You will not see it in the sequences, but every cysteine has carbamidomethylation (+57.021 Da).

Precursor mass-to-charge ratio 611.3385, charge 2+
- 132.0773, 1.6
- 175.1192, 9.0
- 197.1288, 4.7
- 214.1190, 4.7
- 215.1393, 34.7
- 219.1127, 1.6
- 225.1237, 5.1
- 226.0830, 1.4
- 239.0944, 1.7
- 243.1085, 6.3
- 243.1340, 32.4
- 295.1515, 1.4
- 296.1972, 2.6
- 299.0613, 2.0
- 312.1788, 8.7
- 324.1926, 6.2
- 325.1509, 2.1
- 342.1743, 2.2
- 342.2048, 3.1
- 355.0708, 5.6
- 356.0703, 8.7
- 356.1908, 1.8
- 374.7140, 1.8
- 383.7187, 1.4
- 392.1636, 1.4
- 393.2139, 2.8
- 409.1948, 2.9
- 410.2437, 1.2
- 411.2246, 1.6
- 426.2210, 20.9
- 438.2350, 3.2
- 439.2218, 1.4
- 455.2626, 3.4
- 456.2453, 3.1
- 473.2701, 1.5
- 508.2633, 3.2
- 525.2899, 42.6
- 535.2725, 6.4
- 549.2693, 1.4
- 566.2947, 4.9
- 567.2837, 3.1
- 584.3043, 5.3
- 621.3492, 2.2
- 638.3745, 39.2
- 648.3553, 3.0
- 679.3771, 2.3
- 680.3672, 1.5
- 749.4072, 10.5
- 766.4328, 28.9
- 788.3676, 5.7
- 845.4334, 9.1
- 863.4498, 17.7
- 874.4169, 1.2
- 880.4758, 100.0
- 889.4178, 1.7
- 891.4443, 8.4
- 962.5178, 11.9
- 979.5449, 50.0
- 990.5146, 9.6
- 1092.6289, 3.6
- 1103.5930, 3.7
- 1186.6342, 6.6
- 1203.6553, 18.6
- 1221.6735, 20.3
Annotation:
175.1192: y(1) +R
312.1788: y(2) +H
426.2210: y(3) +N
525.2899: y(4) +V
638.3745: y(5) +I
766.4328: y(6) +Q
383.7187: y(6)²⁺
880.4758: y(7) +N
979.5449: y(8) +V
1092.6289: y(9) +L
243.1340: b(2) +EL
342.2048: b(3) +V
456.2453: b(4) +N
584.3043: b(5) +Q
295.1515: y(2)-NH3
409.1948: y(3)-NH3
508.2633: y(4)-NH3
621.3492: y(5)-NH3
749.4072: y(6)-NH3
863.4498: y(7)-NH3
962.5178: y(8)-NH3
225.1237: b(2)-H2O
324.1926: b(3)-H2O
438.2350: b(4)-H2O
439.2218: b(4)-NH3
566.2947: b(5)-H2O
567.2837: b(5)-NH3
679.3771: b(6)-H2O
680.3672: b(6)-NH3
215.1393: a(2)
1221.6735: prec
214.1190: internal VN
243.1085: internal NQ
356.1908: internal NQI
455.2626: internal LVNQ
Candidate sequences:
- ELVNQIVNHR (99%)
PTMs: none | Molecular formula: C52H88N18O16 | Calculated monoisotopic mass: 1220.6626 Da | Explained intensity: 81% | Backbone bonds with an ion: 9 of 9 | Observed mass: 1220.662 Da | Residues whose order the peaks leave open: none

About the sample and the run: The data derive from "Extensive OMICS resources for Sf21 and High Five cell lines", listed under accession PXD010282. The study covers Spodoptera frugiperda and Trichoplusia ni. Sample conditions: strain: High Five; material: cells; extract: tryptic peptides, high pH reversed-phase prefractionated; method: MaxQuant Andromeda peak list, HCD FTMS. The proteins had been digested by trypsin. Multiply charged fragments may be listed at their singly charged m/z, since the data were charge-deconvoluted.